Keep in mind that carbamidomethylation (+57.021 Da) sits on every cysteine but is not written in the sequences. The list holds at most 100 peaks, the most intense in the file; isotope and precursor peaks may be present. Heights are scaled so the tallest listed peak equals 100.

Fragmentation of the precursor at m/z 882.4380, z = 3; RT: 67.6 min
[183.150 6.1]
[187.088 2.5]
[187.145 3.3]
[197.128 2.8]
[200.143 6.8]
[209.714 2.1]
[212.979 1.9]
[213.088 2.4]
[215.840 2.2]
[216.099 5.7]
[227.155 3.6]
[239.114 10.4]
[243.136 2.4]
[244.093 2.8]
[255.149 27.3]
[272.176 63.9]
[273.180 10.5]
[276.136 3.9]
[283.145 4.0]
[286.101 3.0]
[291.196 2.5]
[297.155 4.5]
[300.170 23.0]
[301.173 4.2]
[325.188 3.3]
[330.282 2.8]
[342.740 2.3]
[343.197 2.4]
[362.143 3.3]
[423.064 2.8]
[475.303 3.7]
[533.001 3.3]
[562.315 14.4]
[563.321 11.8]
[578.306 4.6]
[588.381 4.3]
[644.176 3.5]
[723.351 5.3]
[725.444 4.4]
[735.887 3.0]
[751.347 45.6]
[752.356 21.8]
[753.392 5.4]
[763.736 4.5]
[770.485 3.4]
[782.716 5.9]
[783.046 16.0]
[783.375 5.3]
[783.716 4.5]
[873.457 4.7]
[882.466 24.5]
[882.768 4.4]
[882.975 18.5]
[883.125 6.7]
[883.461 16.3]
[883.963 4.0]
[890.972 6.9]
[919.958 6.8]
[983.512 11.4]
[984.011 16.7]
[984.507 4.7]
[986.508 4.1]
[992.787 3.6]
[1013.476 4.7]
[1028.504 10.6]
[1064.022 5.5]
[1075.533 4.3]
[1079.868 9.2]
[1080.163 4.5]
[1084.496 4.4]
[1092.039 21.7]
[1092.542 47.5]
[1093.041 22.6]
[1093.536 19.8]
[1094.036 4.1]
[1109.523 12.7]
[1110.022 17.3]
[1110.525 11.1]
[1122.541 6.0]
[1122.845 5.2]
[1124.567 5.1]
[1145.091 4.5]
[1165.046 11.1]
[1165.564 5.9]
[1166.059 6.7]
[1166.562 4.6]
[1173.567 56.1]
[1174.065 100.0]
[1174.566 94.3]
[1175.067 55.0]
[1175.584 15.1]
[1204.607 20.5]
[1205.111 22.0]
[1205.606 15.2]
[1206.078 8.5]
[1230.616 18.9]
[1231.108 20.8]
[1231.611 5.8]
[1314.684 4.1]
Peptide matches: {"WLYGCWFYRPNETFHLATRK": 0.90}
Elemental formula: C126H173N33O29S
Intensity explained: 50%
Bonds covered: 6 of 19
Stretches of unproven order: W1-L2, G4-C5, W6-F14, A17-K20
Assigned peaks:
a2	272.176
a2 isotope	273.180
b2	300.170
b2 isotope	301.173
y4	475.303
y5	588.381
y6	725.444
y18³⁺	782.716
y18³⁺ isotope	783.046
y18³⁺ 2nd isotope	783.375
y18³⁺ 3rd isotope	783.716
y15²⁺	983.512
y15²⁺ isotope	984.011
y15²⁺ 2nd isotope	984.507
y17²⁺	1092.039
y17²⁺ isotope	1092.542
y17²⁺ 2nd isotope	1093.041
y17²⁺ 3rd isotope	1093.536
y18-NH3²⁺	1165.046
y18²⁺	1173.567
y18²⁺ isotope	1174.065
y18²⁺ 2nd isotope	1174.566
y18²⁺ 3rd isotope	1175.067

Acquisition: Organism: Homo sapiens. Recorded for this sample: strain: U2OS; treatment: untreated; time: 0 h; extract: His10-SUMO-2 conjugate purification (denaturing). Digest: trypsin. Fragmentation: HCD.